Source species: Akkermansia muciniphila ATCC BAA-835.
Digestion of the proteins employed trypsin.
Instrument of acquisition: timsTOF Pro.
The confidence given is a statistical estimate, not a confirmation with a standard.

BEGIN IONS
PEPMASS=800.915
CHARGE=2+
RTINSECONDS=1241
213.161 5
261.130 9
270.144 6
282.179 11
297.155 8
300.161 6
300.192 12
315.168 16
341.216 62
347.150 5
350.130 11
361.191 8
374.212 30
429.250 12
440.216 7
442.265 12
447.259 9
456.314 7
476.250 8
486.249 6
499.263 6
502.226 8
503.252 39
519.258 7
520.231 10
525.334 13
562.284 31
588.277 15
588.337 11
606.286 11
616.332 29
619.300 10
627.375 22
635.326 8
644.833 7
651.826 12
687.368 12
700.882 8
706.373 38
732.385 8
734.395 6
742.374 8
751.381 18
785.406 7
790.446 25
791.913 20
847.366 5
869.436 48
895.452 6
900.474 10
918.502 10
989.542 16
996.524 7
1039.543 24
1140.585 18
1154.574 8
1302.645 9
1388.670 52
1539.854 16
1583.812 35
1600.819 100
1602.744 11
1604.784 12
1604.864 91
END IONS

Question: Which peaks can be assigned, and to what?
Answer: 341.216 [y3 +PPK], 442.265 [y4 +T], 706.373 [y6 +YT], 869.436 [y7 +Y], 1039.543 [y9 +GL], 1154.574 [y10 +D], 1388.670 [y12 +SF], 751.381 [y13++ +L], 213.161 [b2 +VL], 300.192 [b3 +S], 447.259 [b4 +F], 562.284 [b5 +D], 619.300 [b6 +G], 732.385 [b7 +L], 895.452 [b8 +Y], 742.374 [y13-H2O++], 282.179 [b3-H2O], 429.250 [b4-H2O], 791.913 [precursor-H2O++], 1600.819 [precursor], 440.216 [LYY internal]

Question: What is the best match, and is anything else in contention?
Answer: VLSFDGLYYTTPPK (confidence 99%)

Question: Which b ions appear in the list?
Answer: b2, b3, b4, b5, b6, b7 and b8.

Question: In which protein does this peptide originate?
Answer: Oxidoreductase domain protein (Amuc_1216, B2URF6), residues 198 to 211.

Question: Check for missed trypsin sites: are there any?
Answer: Zero missed sites.

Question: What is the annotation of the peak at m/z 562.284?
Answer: The signal at m/z 562.284 is annotated b5: the first 5 residues (VLSFD), charge 1+.